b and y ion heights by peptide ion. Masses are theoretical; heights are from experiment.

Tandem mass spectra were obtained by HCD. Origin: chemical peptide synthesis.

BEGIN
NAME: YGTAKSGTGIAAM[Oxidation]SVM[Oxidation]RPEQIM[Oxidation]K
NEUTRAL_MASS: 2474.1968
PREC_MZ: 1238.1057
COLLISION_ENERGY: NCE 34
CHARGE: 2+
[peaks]
294.148   32 [y2]
322.140   100 [b3]
393.177   49 [b4]
521.272   51 [b5]
535.291   18 [y4]
608.304   96 [b6]
665.325   29 [b7]
761.386   30 [y6]
766.373   42 [b8]
917.487   20 [y7]
936.479   49 [b10]
1007.516   35 [b11]
1034.993   25 [b20++]
1042.021   20 [y19++]
1077.539   30 [y20++]
1078.553   46 [b12]
1091.535   20 [b21++]
1250.623   26 [y10]
END

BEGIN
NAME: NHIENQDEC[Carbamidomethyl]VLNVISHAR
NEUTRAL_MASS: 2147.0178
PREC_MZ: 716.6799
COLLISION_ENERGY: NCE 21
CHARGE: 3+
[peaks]
175.119   9 [y1]
246.156   7 [y2]
252.109   82 [b2]
292.169   4 [y5++]
341.703   6 [y6++]
365.193   38 [b3]
383.215   11 [y3]
398.725   13 [y7++]
426.186   3 [b7++]
455.267   16 [y8++]
470.247   33 [y4]
490.707   6 [b8++]
494.236   10 [b4]
570.722   21 [b9++]
583.331   58 [y5]
584.816   7 [y10++]
608.279   5 [b5]
620.257   22 [b10++]
649.338   12 [y11++]
676.799   19 [b11++]
682.399   11 [y6]
706.851   9 [y12++]
733.820   24 [b12++]
736.337   5 [b6]
770.880   3 [y13++]
783.354   45 [b13++]
796.442   43 [y7]
827.902   17 [y14++]
839.896   4 [b14++]
851.364   9 [b7]
892.423   71 [y15++]
909.526   29 [y8]
948.965   100 [y16++]
951.942   5 [b16++]
980.407   11 [b8]
987.460   7 [b17++]
1008.595   7 [y9]
1140.438   9 [b9]
1239.506   13 [b10]
1352.590   4 [b11]
END

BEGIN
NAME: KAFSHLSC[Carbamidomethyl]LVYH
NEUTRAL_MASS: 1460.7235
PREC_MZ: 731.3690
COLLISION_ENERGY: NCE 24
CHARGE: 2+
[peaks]
156.077   100 [y1]
319.140   67 [y2]
347.208   7 [b3]
418.208   8 [y3]
434.240   5 [b4]
522.768   11 [b9++]
571.299   12 [b5]
572.303   18 [b10++]
631.803   17 [y10++]
653.834   10 [b11++]
667.322   32 [y11++]
684.383   12 [b6]
778.355   16 [y6]
891.439   15 [y7]
1028.498   7 [y8]
1044.530   9 [b9]
1143.598   42 [b10]
1306.661   42 [b11]
END

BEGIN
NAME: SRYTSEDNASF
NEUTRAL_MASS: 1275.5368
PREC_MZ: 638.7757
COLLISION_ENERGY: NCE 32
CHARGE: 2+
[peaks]
166.086   99 [y1]
244.140   13 [b2]
253.118   90 [y2]
407.204   5 [b3]
420.180   6 [b7++]
477.202   16 [b8++]
508.251   22 [b4]
512.720   44 [b9++]
595.283   14 [b5]
724.326   40 [b6]
839.353   95 [b7]
953.396   100 [b8]
1024.433   82 [b9]
1111.465   33 [b10]
END

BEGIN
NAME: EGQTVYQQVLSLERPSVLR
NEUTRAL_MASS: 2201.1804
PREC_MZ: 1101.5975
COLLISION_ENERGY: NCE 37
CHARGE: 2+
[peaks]
175.119   100 [y1]
187.071   15 [b2]
288.203   7 [y2]
315.130   37 [b3]
416.178   27 [b4]
474.303   9 [y4]
515.246   20 [b5]
571.356   73 [y5]
727.457   24 [y6]
844.478   14 [y14++]
894.012   8 [y15++]
944.536   8 [y16++]
1037.076   27 [y18++]
1056.616   8 [y9]
1268.769   9 [y11]
END

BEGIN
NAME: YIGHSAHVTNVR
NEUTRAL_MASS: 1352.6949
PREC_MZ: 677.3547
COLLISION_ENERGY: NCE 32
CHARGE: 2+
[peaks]
175.119   17 [y1]
274.187   3 [y2]
277.155   7 [b2]
334.176   3 [b3]
363.206   3 [y6++]
388.230   6 [y3]
442.241   9 [y8++]
471.235   14 [b4]
489.278   27 [y4]
510.770   39 [y9++]
539.281   96 [y10++]
540.765   2 [b10++]
558.267   11 [b5]
588.346   26 [y5]
595.823   23 [y11++]
629.304   7 [b6]
725.405   51 [y6]
766.363   10 [b7]
796.442   54 [y7]
865.432   13 [b8]
883.474   100 [y8]
966.479   2 [b9]
1020.533   10 [y9]
1077.555   51 [y10]
1080.522   2 [b10]
1179.591   3 [b11]
END

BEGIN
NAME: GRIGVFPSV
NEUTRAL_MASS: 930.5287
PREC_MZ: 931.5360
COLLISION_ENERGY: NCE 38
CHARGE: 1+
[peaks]
205.118   19 [y2]
214.130   45 [b2]
302.171   100 [y3]
327.214   7 [b3]
384.235   15 [b4]
449.239   41 [y4]
483.304   24 [b5]
630.372   27 [b6]
727.425   4 [b7]
814.457   14 [b8]
END

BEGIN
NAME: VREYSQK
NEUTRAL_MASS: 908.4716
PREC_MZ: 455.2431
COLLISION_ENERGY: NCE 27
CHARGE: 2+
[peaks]
147.113   60 [y1]
256.177   6 [b2]
275.171   4 [y2]
318.161   6 [b5++]
362.203   7 [y3]
382.190   5 [b6++]
385.219   10 [b3]
405.709   3 [y6++]
525.267   7 [y4]
548.283   29 [b4]
635.315   62 [b5]
654.309   9 [y5]
763.373   100 [b6]
END

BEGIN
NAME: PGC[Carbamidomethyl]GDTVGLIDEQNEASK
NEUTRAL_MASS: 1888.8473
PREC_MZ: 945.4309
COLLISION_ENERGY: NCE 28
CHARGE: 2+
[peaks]
147.113   13 [y1]
155.081   6 [b2]
234.145   33 [y2]
305.182   31 [y3]
315.112   33 [b3]
372.134   14 [b4]
434.225   14 [y4]
487.161   100 [b5]
548.267   22 [y5]
588.208   17 [b6]
676.326   17 [y6]
687.277   47 [b7]
744.298   10 [b8]
805.369   35 [y7]
857.382   35 [b9]
868.394   4 [y16++]
896.905   5 [y17++]
920.396   63 [y8]
970.466   29 [b10]
1033.480   44 [y9]
1085.493   16 [b11]
1146.564   15 [y10]
1203.585   94 [y11]
1214.536   5 [b12]
1302.654   20 [y12]
1342.594   4 [b13]
1403.701   25 [y13]
1456.637   2 [b14]
1518.728   4 [y14]
1575.750   7 [y15]
1585.680   3 [b15]
1656.717   2 [b16]
END

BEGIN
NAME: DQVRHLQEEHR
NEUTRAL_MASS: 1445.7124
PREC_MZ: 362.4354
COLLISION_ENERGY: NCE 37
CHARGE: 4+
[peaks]
156.593   17 [y2++]
175.119   100 [y1]
244.093   16 [b2]
312.178   72 [y2]
441.220   25 [y3]
499.262   12 [b4]
570.263   36 [y4]
636.321   11 [b5]
698.322   19 [y5]
END